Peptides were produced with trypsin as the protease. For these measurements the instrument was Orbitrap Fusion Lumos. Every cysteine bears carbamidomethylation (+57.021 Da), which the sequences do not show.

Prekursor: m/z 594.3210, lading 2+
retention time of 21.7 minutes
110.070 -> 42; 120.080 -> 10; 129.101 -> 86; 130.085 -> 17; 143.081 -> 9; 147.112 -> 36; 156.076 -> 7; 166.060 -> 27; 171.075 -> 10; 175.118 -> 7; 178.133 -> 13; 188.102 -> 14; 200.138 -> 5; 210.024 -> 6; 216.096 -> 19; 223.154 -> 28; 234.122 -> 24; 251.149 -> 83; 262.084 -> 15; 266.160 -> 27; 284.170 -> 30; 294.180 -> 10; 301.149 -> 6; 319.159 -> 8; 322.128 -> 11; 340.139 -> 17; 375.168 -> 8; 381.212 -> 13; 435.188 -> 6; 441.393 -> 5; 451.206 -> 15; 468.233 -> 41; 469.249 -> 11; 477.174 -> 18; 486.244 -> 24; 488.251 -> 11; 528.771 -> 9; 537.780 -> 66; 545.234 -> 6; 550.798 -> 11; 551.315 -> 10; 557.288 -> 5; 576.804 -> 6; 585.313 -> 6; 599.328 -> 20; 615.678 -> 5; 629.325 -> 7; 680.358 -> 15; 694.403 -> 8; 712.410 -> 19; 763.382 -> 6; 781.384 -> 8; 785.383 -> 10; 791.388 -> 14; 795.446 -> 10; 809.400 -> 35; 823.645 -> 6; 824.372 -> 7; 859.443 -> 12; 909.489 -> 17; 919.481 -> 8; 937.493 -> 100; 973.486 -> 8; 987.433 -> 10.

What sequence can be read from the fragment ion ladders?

The neutral mass of the precursor (m/z 594.3210, 2+) is 1186.627 Da.

y series from the C-terminal end, starting value H2O + H+ (19.018):
y1 147.112: +128.094 = K
y2 294.180: +147.068 = F
y3 381.212: +87.032 = S
y5 551.315: +170.103 = perhaps A + V, or G + L/I (order unknown)
y6 680.358: +129.043 = E
y7 809.400: +129.042 = E
y8 937.493: +128.093 = K
Delta (MH+ - last y): 250.14 = perhaps H + L/I (order unknown)

Partial sequence: [250.14]KEE[170.103]SFK.

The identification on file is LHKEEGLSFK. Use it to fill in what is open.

LH weighs 250.143, for the gap of 250.14.
GL weighs 170.106, for the gap of 170.103.
Calculated mass 1186.635 Da; observed 1186.627 Da.

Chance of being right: 99%
Annotated peaks:
m/z 147.11: y1
m/z 294.18: y2
m/z 381.21: y3
m/z 551.32: y5
m/z 680.36: y6
m/z 809.40: y7
m/z 937.49: y8
m/z 469.25: y8(2+)
m/z 537.78: y9(2+)
m/z 251.15: b2
m/z 129.10: y1-H2O
m/z 130.09: y1-NH3
m/z 791.39: y7-H2O
m/z 919.48: y8-H2O
m/z 528.77: y9-H2O(2+)
m/z 223.15: a2
m/z 585.31: precursor-H2O(2+)
m/z 266.16: internal HK
m/z 110.07: immonium H
m/z 120.08: immonium F